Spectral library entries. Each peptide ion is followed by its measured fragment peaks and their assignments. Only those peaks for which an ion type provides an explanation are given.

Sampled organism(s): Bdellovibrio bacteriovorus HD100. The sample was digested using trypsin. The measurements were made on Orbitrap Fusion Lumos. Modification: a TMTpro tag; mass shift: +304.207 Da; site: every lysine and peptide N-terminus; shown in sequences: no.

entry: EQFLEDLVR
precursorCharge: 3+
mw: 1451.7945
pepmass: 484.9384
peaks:
* (562.315 100) [b2]
* (631.340 78) [y5]
* (120.081 59) [imm F]
* (434.256 41) [b1]
* (387.272 41) [y3]
* (744.421 36) [y6]
* (709.383 27) [b3]
* (502.299 22) [y4]
* (681.383 18) [a3]
Match confidence: near certain